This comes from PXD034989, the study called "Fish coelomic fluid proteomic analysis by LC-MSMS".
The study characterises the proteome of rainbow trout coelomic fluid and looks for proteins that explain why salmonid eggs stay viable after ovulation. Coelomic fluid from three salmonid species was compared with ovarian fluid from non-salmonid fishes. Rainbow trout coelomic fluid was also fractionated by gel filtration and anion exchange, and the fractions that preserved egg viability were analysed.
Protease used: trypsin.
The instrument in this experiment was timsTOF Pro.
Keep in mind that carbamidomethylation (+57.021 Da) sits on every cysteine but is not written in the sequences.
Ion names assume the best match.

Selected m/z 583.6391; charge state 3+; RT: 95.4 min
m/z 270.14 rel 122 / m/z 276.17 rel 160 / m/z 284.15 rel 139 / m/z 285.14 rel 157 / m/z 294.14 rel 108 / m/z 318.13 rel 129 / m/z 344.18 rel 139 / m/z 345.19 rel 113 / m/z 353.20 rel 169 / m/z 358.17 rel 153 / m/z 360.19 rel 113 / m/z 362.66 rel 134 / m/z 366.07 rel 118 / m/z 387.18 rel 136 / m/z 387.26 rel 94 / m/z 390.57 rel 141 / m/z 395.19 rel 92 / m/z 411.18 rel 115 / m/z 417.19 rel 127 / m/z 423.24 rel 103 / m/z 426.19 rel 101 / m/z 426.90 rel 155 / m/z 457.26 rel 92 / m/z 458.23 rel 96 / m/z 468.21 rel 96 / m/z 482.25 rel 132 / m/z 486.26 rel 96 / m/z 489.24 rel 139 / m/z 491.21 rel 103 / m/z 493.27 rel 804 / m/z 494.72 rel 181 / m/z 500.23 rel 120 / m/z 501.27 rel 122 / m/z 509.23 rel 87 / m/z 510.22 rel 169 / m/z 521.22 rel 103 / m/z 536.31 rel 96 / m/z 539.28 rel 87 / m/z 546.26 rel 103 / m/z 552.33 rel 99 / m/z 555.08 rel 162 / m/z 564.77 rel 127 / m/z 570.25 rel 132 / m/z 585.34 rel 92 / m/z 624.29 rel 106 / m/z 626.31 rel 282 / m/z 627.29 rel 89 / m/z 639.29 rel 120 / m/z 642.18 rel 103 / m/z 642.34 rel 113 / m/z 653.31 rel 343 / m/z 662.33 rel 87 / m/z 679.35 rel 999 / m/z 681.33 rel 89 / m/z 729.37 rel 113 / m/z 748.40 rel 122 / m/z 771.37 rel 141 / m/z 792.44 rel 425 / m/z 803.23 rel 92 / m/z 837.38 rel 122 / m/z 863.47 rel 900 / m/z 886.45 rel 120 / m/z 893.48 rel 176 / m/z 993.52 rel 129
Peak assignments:
mz,ion
679.35,y5
863.47,y7
493.27,y4
792.44,y6
626.31,b6-H2O
276.17,y2-H2O
344.18,int(TLE)
270.14,b3-H2O
886.45,b8
627.29,b6-NH3
662.33,y5-NH3
Putative peptide: VSTLENIEAIWAQFK (prob. 90%)
PTMs: none
Chemical formula: C81H125N19O24
Calculated monoisotopic mass: 1747.9145 Da
Mass error: -10.9 ppm
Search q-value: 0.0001
Neutral mass: 1747.895 Da